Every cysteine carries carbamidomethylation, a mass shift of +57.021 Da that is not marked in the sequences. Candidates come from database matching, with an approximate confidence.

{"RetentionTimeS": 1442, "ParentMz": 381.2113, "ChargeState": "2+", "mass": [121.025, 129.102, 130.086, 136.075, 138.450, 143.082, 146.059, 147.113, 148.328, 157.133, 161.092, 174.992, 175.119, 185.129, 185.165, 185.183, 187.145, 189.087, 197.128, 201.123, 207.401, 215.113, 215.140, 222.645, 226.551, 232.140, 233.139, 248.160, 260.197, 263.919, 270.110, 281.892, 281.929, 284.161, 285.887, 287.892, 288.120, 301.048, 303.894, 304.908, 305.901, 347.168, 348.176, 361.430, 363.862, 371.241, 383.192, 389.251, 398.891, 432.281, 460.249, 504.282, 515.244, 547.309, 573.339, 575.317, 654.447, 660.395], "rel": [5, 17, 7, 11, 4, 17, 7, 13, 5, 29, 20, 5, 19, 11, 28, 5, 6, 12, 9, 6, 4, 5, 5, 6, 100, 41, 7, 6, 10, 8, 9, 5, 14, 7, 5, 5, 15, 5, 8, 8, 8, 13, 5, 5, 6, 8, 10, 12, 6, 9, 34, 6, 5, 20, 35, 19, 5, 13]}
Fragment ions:
- a2+, 161.092
- y1+, 175.119
- b2+, 189.087
- y2-NH3+, 215.113
- y2+, 232.140
- b3-H2O+, 284.161
- y3+, 347.168
- y4+, 460.249
- y5+, 573.339
Peptide: STLLDGR (confident)
Formula: C31H56N10O12
Theoretical neutral mass: 760.4079 Da
Backbone bonds with an ion: 5 of 6
Precursor neutral mass: 760.408 Da

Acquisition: Material from Fomitopsis pinicola was analysed. Cleavage enzyme: trypsin. The instrument in this experiment was Orbitrap Exploris 480.